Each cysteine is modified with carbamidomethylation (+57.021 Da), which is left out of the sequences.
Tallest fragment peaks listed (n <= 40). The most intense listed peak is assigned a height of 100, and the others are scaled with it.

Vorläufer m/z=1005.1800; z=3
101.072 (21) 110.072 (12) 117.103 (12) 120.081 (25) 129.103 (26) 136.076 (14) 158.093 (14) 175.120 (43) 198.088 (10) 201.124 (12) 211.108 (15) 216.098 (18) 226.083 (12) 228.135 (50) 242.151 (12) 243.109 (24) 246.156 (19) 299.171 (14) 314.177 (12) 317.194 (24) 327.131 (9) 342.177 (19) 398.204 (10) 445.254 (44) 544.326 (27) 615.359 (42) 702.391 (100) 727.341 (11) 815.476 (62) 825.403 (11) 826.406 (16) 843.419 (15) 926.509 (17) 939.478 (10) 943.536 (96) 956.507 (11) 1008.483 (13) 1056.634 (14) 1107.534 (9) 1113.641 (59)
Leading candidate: VQNTSLEAIVQN(deam)ASSDNQGIQLSAVQAAR
Confidence: long shot
Lower-ranked matches: VQNTSLEAIVQNASSDN(deam)QGIQLSAVQAAR (long shot); VQNTSLEAIVQ(deam)NASSDNQGIQLSAVQAAR (long shot); VQNTSLEAIVQNASSDNQ(deam)GIQLSAVQAAR (long shot)
From protein: Importin subunit alpha-3 (KPNA4, O00629) | Position in protein: 68-96
Peak identities under the best match:
101.072 (21)[immonium Q] 110.072 (12)[n/a] 117.103 (12)[n/a] 120.081 (25)[n/a] 129.103 (26)[n/a] 136.076 (14)[n/a] 158.093 (14)[y1-NH3] 175.120 (43)[y1] 198.088 (10)[internal NT-H2O] 201.124 (12)[internal SL] 211.108 (15)[b2-NH3] 216.098 (18)[internal NT] 226.083 (12)[n/a] 228.135 (50)[b2] 242.151 (12)[internal IQ] 243.109 (24)[internal QN] 246.156 (19)[y2] 299.171 (14)[internal QGI] 314.177 (12)[n/a] 317.194 (24)[y3] 327.131 (9)[n/a] 342.177 (19)[b3] 398.204 (10)[n/a] 445.254 (44)[y4] 544.326 (27)[y5] 615.359 (42)[y6] 702.391 (100)[y7] 727.341 (11)[n/a] 815.476 (62)[y8] 825.403 (11)[n/a] 826.406 (16)[n/a] 843.419 (15)[b8] 926.509 (17)[y9-NH3] 939.478 (10)[b9-NH3] 943.536 (96)[y9] 956.507 (11)[b9] 1008.483 (13)[n/a] 1056.634 (14)[n/a] 1107.534 (9)[n/a] 1113.641 (59)[y11]

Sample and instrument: Species sampled: Homo sapiens. The sample was digested using trypsin. Note that fragmentation was by HCD.